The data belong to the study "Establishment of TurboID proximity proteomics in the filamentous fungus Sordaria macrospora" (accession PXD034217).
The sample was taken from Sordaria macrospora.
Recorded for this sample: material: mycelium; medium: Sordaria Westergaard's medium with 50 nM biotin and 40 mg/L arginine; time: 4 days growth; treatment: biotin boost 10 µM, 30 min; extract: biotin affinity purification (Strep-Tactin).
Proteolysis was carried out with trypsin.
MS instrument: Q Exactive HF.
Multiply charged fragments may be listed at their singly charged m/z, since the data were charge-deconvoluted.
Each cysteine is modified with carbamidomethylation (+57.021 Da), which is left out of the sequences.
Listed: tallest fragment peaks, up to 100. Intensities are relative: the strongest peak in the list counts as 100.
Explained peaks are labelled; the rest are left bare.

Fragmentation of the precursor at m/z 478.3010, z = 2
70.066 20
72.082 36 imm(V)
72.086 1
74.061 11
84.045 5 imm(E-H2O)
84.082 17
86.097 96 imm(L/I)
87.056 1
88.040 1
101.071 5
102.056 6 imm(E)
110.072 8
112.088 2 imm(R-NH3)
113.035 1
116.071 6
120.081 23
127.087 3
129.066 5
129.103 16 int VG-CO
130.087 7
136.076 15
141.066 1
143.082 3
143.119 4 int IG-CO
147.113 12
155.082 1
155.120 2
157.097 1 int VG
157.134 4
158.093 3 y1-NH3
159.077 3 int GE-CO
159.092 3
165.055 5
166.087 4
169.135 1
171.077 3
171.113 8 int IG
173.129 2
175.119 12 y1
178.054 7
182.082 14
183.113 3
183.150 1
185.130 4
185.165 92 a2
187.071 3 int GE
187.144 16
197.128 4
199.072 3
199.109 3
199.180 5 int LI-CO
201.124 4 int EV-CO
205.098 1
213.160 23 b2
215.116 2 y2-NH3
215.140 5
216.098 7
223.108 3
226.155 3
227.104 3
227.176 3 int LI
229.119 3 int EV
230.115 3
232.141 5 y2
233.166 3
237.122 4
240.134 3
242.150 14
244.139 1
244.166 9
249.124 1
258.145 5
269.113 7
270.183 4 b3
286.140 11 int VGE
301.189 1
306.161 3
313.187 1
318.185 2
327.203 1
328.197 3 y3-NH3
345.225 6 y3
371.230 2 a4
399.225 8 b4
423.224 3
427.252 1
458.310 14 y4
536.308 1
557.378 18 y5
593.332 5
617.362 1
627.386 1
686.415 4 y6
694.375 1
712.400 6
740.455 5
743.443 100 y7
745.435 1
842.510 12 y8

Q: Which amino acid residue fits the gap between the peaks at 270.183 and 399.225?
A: A residue mass of 129.043, that of glutamate (E), matches the observed gap of 129.042.

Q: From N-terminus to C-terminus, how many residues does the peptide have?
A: A total of 9 residues.

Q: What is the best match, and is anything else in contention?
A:
1. LVGEVLIGR (confidence 99%)

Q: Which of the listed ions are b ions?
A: b2, b3 and b4.

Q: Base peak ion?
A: m/z 743.443 represents y7, namely the last 7 residues (GEVLIGR), charge 1+.

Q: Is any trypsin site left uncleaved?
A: No.